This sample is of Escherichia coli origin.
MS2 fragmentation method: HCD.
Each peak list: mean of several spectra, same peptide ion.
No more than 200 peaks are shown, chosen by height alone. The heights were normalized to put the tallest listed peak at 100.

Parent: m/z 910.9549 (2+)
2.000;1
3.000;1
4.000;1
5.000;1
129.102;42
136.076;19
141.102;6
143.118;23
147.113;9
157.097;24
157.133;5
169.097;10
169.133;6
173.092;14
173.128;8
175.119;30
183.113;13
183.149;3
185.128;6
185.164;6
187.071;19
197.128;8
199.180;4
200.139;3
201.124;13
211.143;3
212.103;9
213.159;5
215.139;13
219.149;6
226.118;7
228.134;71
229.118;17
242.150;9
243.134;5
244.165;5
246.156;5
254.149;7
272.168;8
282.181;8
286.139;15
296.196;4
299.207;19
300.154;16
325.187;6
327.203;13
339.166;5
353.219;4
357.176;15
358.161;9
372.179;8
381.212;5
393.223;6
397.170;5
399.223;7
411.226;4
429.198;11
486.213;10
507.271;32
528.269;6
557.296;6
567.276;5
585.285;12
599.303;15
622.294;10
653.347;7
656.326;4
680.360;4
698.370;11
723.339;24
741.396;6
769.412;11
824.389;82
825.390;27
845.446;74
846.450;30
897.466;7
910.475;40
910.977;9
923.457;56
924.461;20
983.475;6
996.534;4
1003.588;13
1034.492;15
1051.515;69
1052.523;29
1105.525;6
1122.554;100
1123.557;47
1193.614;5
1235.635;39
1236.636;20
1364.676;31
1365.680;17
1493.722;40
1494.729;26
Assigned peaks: y7 (824.389); b3 (228.134); y8 (923.457); a2 (129.102); y4 (507.271); y1 (175.119); y7 iso1 (825.390); b2 (157.097); y6 (723.339); y8 iso1 (924.461); a4 (299.207); int(AVE) (300.154); y9-H2O (1034.492); b4 (327.203); b6 (585.285); b8 (769.412); b7 (698.370); int(AVEE) (429.198); y5 (622.294); int(VEE) (358.161); int(EEL) (372.179); int(VAVE) (399.223); y10-H2O (1105.525); a6 (557.296); y3 (393.223); y2 (246.156); b6-H2O (567.276); b7-H2O (680.360); a3 (200.139)
Likeliest peptide: GVAVEELAQ[+0.9840]VTTDNFAR - firm, 99%
Modified residues: deamidation on Q9
Theoretical neutral mass: 1819.8952 Da
Matched intensity: 37%
Species: Escherichia coli
Residues whose order the peaks leave open: G1-V2